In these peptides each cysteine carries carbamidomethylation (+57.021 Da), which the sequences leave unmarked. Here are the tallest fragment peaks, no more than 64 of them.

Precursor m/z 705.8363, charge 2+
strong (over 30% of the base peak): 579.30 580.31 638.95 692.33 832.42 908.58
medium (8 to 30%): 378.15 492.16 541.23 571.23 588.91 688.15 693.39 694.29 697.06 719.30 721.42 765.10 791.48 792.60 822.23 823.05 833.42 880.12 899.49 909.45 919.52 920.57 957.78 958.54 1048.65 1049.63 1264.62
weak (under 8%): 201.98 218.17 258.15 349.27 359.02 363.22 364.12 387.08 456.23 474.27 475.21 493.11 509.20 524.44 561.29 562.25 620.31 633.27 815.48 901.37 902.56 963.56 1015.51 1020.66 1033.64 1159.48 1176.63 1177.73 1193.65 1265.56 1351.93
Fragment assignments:
m/z 218.17: y2 +AK
m/z 378.15: y3 +C
m/z 579.30: y5 +SN
m/z 692.33: y6 +L
m/z 791.48: y7 +V
m/z 1048.65: y9 +EQ
m/z 588.91: y10++ +Q
m/z 363.22: b3 +AYQ
m/z 620.31: b5 +EQ
m/z 719.30: b6 +V
m/z 832.42: b7 +L
m/z 1033.64: b9 +SN
m/z 1193.65: b10 +C
m/z 1264.62: b11 +A
m/z 561.29: y5-H2O
m/z 815.48: b7-NH3
m/z 1015.51: b9-H2O
m/z 492.16: b4 or y4
m/z 919.52: y8 or b8
m/z 697.06: prec-H2O++
m/z 580.31: y5 isotope
m/z 693.39: y6 isotope
m/z 792.60: y7 isotope
m/z 833.42: b7 isotope
m/z 1049.63: y9 isotope
m/z 1265.56: b11 isotope
What it could be: {"AYQEQVLSNCAK": "secure"}
Mods: only the fixed ones | Formula: C59H95N17O21S | Calculated mass: 1409.6609 Da | Precursor error: -2.0 ppm | Bond coverage: 8 of 11 | Measured neutral mass: 1409.658 Da

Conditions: Sample organism: Populus tremula x Populus alba. Experimental condition: strain: INRA 717-1B4; material: leaf; extract: chitin bead affinity pull-down, SDS-PAGE gel slice in-gel tryptic digest. The enzyme used for digestion was trypsin. MS used: LTQ Orbitrap Velos. Fragment masses are of low resolution, good to about 0.5 m/z.